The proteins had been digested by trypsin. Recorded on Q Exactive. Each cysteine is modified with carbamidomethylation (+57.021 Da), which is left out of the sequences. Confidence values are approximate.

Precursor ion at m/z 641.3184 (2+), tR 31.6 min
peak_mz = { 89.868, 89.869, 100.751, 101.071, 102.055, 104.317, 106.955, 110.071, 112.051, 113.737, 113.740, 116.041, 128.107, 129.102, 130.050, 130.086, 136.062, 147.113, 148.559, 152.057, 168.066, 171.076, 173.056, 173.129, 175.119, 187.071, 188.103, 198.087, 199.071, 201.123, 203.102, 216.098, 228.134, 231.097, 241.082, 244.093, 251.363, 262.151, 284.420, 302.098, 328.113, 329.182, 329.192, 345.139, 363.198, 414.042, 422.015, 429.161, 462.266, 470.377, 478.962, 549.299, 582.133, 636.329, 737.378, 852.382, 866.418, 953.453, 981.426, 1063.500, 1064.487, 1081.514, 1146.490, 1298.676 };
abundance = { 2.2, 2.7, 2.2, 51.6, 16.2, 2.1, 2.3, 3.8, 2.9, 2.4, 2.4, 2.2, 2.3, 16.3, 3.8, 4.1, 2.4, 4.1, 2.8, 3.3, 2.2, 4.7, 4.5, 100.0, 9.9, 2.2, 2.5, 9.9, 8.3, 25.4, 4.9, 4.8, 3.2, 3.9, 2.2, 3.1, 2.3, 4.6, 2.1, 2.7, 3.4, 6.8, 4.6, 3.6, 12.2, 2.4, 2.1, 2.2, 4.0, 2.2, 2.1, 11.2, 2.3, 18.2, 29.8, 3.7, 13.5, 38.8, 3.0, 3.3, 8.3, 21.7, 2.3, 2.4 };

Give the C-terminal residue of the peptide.
R = arginine.

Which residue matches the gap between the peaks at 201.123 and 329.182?
The step is 128.059; glutamine (Q) has residue mass 128.059 and matches it.

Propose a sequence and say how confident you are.
TVQSETSSVTSR, probability 0.99

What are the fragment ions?
- a2+, 173.129
- immonium Q, 101.071
- y9+, 953.453
- y7+, 737.378
- b2+, 201.123
- y10+, 1081.514
- y6+, 636.329
- immonium E, 102.055
- y8+, 866.418
- y3+, 363.198
- y5+, 549.299
- internal QS-H2O, 198.087
- y1+, 175.119
- y10-NH3+, 1064.487
- b3+, 329.182
- internal ET-CO, 203.102
- internal QS, 216.098
- y2+, 262.151
- y4+, 462.266
- internal ET, 231.097
- internal QSE, 345.139
- y10-H2O+, 1063.500
- internal VQ, 228.134
- internal QS-CO, 188.103